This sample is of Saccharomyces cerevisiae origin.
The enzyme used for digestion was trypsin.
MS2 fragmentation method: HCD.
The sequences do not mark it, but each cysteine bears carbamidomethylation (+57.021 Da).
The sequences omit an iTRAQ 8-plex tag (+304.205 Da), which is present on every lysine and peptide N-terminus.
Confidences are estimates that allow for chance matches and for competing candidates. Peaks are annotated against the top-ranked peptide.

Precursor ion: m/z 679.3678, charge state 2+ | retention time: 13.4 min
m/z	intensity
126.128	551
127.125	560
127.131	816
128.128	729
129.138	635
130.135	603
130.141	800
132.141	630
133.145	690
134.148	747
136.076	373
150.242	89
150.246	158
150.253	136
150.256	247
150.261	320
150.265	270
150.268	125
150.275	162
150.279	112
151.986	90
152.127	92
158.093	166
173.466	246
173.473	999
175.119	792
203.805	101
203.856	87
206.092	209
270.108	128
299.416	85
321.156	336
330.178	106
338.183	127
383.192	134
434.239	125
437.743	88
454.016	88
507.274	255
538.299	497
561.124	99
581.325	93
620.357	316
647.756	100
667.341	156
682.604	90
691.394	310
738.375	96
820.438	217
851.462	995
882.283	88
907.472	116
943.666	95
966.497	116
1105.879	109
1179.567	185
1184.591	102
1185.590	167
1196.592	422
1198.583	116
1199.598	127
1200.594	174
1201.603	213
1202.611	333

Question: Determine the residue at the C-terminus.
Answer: It is arginine (R).

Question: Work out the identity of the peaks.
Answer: {"175.12": "y1 +R", "338.18": "y2 +Y", "538.30": "y4 +SL", "667.34": "y5 +E", "738.38": "y6 +A", "851.46": "y7 +L", "966.50": "y8 +D", "507.27": "b2 +SD", "620.36": "b3 +L", "691.39": "b4 +A", "820.44": "b5 +E", "907.47": "b6 +S", "158.09": "y1-NH3", "321.16": "y2-NH3", "434.24": "y3-NH3", "136.08": "immonium Y"}

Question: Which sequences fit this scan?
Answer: SDLAESLYR
Chance of being right: 0.99